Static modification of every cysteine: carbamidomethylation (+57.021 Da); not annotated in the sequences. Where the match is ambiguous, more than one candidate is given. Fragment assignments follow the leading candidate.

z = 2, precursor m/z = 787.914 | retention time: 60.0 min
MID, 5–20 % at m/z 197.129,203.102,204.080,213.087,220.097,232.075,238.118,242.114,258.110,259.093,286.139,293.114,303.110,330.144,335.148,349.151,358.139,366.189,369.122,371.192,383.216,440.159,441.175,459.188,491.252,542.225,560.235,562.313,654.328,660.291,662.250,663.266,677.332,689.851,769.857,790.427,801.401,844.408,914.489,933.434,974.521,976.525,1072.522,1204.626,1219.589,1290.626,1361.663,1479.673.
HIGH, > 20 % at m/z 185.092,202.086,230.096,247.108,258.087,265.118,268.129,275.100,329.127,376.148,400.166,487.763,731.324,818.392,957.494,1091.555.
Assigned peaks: [(562.313, "y4"), (677.332, "y5"), (790.427, "y6"), (976.525, "y8"), (1091.555, "y9"), (1204.626, "y10"), (258.110, "b3"), (371.192, "b4")]
Best candidate: GAELIDSVLDVCRK (0.90)
Chemical formula: C66H115N19O23S
Calculated monoisotopic mass: 1573.8134 Da
Backbone bonds with an ion: 7 of 13
Precursor neutral mass: 1573.813 Da
Stretches of unproven order: G1-E3, S7-V8, V11-K14

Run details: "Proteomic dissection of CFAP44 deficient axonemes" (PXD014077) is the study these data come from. Biological source: Leishmania mexicana MHOM/GT/2001/U1103. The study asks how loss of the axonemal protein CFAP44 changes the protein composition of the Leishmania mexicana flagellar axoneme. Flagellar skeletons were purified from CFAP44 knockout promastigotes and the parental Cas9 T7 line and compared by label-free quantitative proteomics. Promastigotes extracted with 1% octylglucoside, then 1M NaCl; flagellar skeletons purified by sucrose gradient centrifugation; FASP tryptic digestion; LC-MS/MS on Q Exactive; label-free quantitation (SINQ). Recorded for this sample: strain: MHOM/GT/2001/U1103 Cas9 T7; material: flagellar skeletons (axonemes) of promastigotes; genotype: parental (Cas9 T7); extract: detergent- and salt-insoluble flagellar skeleton fraction. Proteolysis was carried out with trypsin. Note that the data were acquired on Q Exactive with HCD fragmentation.